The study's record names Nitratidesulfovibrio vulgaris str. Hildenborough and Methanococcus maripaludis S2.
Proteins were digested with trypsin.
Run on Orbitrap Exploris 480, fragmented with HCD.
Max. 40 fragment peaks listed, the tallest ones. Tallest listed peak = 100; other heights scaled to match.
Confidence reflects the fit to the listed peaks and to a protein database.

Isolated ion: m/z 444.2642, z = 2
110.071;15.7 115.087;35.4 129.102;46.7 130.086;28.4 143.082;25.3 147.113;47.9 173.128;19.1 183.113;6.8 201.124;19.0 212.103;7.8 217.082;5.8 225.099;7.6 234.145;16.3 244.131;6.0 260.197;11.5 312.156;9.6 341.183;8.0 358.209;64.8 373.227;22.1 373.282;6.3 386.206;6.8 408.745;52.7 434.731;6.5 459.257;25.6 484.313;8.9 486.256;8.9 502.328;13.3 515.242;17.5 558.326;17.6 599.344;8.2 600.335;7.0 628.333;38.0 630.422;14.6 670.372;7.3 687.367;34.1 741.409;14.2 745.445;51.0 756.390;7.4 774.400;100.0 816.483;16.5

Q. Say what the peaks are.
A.
408.745: y7²⁺
745.445: y6
147.113: y1
129.102: y1-H2O
628.333: b6
115.087: a2
130.086: y1-NH3
143.082: b2
373.227: y6²⁺
515.242: b5
816.483: y7
630.422: y5
741.409: b7
502.328: y4
260.197: y2
484.313: y4-H2O
486.256: int. DKEI
600.335: a6
386.206: b4
373.282: y3
244.131: int. DK

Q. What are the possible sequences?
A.
#1 AADKEILK (0.99)
Likely interfering peptide: ISEVTPNK (2+, m/z 444.25): b2 201.124, y3 358.209, y4 459.257, y5 558.326, y6 687.367, y7 774.400